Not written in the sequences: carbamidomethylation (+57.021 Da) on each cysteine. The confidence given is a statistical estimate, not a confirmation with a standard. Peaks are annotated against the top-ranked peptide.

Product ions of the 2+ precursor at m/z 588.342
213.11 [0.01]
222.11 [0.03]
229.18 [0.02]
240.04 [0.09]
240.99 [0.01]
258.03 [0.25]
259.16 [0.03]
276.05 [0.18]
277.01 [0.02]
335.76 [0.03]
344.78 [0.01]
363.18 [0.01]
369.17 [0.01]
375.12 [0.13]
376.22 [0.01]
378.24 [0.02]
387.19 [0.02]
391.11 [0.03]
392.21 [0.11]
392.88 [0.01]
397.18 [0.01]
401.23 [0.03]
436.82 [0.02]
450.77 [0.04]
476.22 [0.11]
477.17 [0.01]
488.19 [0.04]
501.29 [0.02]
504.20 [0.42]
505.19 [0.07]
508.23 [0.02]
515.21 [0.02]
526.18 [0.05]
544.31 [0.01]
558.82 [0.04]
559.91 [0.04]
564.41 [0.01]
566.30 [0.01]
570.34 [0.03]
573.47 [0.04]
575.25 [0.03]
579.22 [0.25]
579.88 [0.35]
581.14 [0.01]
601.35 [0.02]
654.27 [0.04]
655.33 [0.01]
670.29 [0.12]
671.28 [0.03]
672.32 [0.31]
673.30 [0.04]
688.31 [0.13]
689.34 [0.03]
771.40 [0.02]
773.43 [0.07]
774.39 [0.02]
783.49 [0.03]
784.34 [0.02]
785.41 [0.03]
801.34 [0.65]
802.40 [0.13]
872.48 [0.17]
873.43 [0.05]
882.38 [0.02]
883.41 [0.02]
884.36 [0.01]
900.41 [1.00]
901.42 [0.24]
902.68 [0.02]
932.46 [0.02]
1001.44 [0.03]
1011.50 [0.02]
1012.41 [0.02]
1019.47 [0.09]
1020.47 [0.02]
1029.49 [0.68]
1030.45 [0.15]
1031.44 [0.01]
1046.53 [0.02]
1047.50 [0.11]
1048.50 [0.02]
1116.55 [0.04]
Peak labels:
258.03,y2-H2O
276.05,y2
375.12,y3
376.22,y3 M+1
391.11,b3
392.21,b7-H2O++
476.22,a4
488.19,y4
504.20,b4
505.19,b4 M+1
575.25,y5
579.22,p-H2O++
654.27,y6-H2O
670.29,b6-H2O
672.32,y6
673.30,y6 M+1
688.31,b6
689.34,b6 M+1
773.43,a7
783.49,b7-H2O
785.41,y7
801.34,b7
802.40,b7 M+1
872.48,a8
883.41,b8-NH3
884.36,b8-NH3 M+1
900.41,b8
901.42,b8 M+1
932.46,y8
1012.41,b9-NH3
1019.47,y9
1020.47,y9 M+1
1029.49,b9
1030.45,b9 M+1
Candidate sequences:
* RSFIPSLVEK | very strong, 99%
Share of listed intensity explained: 78%
Neutral mass: 1174.669 Da
Stretches of unproven order: none

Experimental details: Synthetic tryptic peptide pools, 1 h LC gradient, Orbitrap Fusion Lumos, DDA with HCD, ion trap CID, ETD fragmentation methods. The sample: run type: standard; material: synthetic tryptic peptide pool. The data were collected using CID fragmentation. Low-resolution MS/MS; allow 0.5 m/z on fragment masses. These are synthetic peptides, not a digest.